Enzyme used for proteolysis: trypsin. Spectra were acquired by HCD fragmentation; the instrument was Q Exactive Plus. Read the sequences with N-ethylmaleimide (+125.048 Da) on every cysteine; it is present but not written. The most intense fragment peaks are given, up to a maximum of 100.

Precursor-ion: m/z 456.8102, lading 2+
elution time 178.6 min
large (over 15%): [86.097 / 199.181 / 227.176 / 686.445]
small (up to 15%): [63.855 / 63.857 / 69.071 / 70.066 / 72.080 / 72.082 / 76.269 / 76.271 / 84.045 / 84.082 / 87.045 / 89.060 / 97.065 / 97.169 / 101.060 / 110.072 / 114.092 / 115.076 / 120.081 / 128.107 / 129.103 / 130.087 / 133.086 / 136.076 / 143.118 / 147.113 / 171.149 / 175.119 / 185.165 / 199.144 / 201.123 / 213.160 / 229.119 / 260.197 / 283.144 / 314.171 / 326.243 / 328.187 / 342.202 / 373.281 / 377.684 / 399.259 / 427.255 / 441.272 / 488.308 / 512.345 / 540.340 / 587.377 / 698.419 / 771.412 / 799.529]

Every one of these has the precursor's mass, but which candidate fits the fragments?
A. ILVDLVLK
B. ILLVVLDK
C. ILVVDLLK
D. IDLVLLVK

Answer: C (ILVVDLLK).

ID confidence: almost certain
Peaks accounted for: 72.08 is immonium V, 84.08 is immonium K-NH3, 86.10 is immonium L/I, 129.10 is y1-H2O, 130.09 is y1-NH3, 147.11 is y1, 171.15 is int VV-CO, 185.17 is int LV-CO, 199.14 is int VV, 199.18 is a2, 201.12 is int DL-CO, 213.16 is int LV, 227.18 is b2, 229.12 is int DL, 260.20 is y2, 314.17 is int VVD, 326.24 is b3, 328.19 is int VDL, 342.20 is int DLL, 373.28 is y3, 427.26 is int LVVD, 441.27 is int VDLL, 488.31 is y4, 512.35 is a5, 540.34 is b5, 587.38 is y5, 686.45 is y6, 799.53 is y7